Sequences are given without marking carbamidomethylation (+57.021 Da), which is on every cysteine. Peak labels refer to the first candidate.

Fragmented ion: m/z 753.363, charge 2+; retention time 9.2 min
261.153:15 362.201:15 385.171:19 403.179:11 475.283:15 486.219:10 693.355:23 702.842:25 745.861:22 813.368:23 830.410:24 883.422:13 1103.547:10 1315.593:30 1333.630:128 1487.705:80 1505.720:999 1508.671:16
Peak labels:
y2 261.153
y3 362.201
y4 475.283
y5 693.355
y6 830.410
y9 1103.547
y11 1333.630
y12++ 702.842
b4 403.179
b8 813.368
y7-H2O 883.422
b4-H2O 385.171
b5-H2O 486.219
parent 1505.720
Candidate: TATETTAHW[Dioxidation]ITNK
P(correct): 0.90
Modifications: dioxidation on W9; Monoisotopic mass: 1504.7158 Da; Matched intensity: 90%; Bonds covered: 8 of 12; Organism: Akkermansia muciniphila; Order not shown by the fragments: T3-E4, T5-A7, N12-K13

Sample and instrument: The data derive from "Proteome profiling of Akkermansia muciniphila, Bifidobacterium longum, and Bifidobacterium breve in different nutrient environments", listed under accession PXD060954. Taxon: Akkermansia muciniphila ATCC BAA-835. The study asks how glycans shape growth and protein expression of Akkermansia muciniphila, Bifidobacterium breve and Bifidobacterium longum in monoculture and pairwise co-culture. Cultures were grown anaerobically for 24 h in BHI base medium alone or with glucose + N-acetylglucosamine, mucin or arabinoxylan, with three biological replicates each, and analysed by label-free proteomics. Experimental condition: strain: ATCC BAA-835; treatment: monoculture; medium: BHI base medium; material: cell pellet; time: 24 h. The protease used was trypsin. The spectra were recorded on timsTOF Pro.